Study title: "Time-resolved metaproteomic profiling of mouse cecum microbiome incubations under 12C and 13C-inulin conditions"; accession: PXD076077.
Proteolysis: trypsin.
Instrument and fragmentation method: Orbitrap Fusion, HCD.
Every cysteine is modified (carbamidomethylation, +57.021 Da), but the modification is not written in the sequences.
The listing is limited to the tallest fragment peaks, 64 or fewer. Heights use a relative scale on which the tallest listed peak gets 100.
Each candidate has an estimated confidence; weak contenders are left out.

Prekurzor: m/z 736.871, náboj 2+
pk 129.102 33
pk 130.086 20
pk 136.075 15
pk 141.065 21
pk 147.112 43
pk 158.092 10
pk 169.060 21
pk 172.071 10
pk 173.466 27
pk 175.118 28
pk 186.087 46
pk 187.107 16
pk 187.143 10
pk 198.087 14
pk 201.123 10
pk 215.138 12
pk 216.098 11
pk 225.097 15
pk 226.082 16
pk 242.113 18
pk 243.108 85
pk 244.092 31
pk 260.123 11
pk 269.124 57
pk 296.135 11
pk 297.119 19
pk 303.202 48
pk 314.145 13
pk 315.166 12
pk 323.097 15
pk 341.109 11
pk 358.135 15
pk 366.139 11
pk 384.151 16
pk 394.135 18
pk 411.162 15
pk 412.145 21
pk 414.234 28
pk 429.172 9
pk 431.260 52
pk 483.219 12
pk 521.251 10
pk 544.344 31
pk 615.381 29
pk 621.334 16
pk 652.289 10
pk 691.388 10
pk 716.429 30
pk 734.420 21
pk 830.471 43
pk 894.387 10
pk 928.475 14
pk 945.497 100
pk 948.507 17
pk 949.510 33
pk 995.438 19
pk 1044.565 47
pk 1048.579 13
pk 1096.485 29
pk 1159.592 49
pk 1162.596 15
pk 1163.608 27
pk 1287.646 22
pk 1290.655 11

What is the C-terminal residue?
The residue is lysine (K).

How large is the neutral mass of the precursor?
By the relation M = (m/z − 1.00728) × 2, M is 1471.727 Da.

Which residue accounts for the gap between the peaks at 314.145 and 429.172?
A residue mass of 115.027, that of aspartate (D), matches the observed gap of 115.027.

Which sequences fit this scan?
ANGADVDNTAIQGVK
Probability: 0.99

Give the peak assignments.
129.102 y1-H2O
130.086 y1-NH3
147.112 y1
158.092 a2
169.060 b2-NH3
172.071 NG internal
186.087 b2
198.087 NT-H2O internal
216.098 NT internal
225.097 b3-H2O
226.082 b3-NH3
243.108 b3
244.092 GAD internal
296.135 b4-H2O
297.119 b4-NH3
303.202 y3
314.145 b4
358.135 NGAD internal
411.162 b5-H2O
412.145 b5-NH3
414.234 y4-NH3
429.172 b5
431.260 y4
544.344 y5
615.381 y6
716.429 y7
830.471 y8
928.475 y9-NH3
945.497 y9
1044.565 y10
1159.592 y11
1287.646 y13

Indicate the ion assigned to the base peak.
Ion: y9. m/z: 945.497. Corresponds to the last 9 residues (DNTAIQGVK), charge 1+.

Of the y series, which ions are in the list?
y1, y3, y4, y5, y6, y7, y8, y9, y10, y11 and y13.

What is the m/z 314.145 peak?
m/z 314.145 is assigned as b4, that is, the first 4 residues (ANGA), charge 1+.

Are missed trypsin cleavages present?
No missed sites.